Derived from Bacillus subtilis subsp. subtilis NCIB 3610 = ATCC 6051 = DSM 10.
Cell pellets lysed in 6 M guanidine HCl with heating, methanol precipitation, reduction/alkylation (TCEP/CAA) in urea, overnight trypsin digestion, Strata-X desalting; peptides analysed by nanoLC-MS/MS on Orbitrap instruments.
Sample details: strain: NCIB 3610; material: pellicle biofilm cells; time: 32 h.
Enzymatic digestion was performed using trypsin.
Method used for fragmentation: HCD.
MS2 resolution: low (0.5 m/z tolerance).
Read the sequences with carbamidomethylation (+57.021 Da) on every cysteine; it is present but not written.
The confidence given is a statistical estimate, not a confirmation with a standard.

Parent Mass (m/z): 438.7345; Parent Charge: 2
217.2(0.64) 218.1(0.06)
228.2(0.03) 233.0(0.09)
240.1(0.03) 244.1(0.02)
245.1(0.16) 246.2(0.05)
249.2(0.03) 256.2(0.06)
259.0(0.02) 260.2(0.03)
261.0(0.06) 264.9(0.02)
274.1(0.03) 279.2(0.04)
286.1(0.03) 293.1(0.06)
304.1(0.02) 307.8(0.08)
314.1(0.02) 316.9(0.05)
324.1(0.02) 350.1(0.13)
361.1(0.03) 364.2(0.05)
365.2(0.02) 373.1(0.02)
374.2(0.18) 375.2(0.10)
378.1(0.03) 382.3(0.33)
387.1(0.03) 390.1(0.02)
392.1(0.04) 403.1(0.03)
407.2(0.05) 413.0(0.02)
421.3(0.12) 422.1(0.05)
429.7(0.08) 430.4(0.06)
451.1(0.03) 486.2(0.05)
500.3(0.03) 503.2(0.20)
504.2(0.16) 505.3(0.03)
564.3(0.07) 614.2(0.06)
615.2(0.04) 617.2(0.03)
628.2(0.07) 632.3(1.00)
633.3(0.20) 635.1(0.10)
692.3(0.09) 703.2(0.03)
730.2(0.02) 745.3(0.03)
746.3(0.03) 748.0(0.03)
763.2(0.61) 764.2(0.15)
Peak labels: y(4) = 503.2, y(5) = 632.3, y(6) = 763.2, y(6)²⁺ = 382.3, b(2) = 245.1, y(2)-NH3 = 286.1, y(5)-H2O = 614.2, y(6)-H2O = 745.3, a(2) = 217.2, y(3) or b(3) = 374.2, precursor-H2O²⁺ = 429.7, y(5) M+1 = 633.3, y(6) M+1 = 764.2
Match: IMEEARK [95%]
Theoretical neutral mass: 875.4535 Da
Precursor error: +1.1 ppm
Share of listed intensity explained: 60%
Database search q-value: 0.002
From protein: scyllo-inositol 2-dehydrogenase (NADP(+)) IolU (iolU, O05265)
Species: Bacillus subtilis
Observed mass: 875.454 Da
Order not fixed by the main ion series: E4-K7